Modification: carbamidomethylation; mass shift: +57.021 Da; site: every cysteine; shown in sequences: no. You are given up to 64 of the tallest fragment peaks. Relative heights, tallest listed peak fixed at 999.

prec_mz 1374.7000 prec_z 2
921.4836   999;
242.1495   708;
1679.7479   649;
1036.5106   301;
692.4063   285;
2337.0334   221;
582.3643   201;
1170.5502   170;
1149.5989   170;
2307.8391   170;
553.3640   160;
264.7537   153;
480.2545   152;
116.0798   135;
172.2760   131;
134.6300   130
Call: LQLNIVEMKDENATLDGGDVLFTGR [good, 90%]
Elemental formula: C118H194N32O41S
Calculated mass: 2747.3800 Da
Precursor error: +2.0 ppm
Cleavages seen: 7 of 24
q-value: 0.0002
Precursor neutral mass: 2747.385 Da
Interpreted peaks:
921.4836   999 y9;
242.1495   708 b2;
1679.7479   649 none;
1036.5106   301 y10;
692.4063   285 y6;
2337.0334   221 none;
582.3643   201 b5;
1170.5502   170 none;
1149.5989   170 y11;
2307.8391   170 none;
553.3640   160 none;
264.7537   153 none;
480.2545   152 y4;
116.0798   135 none;
172.2760   131 none;
134.6300   130 none

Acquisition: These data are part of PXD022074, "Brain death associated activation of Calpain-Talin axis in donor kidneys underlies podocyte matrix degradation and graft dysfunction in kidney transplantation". organism=Homo sapiens. Sample conditions: run type: fraction series; material: kidney cortex biopsy, pooled; fraction: gel slice 16. The protease here was trypsin. Instrument used: Q Exactive HF.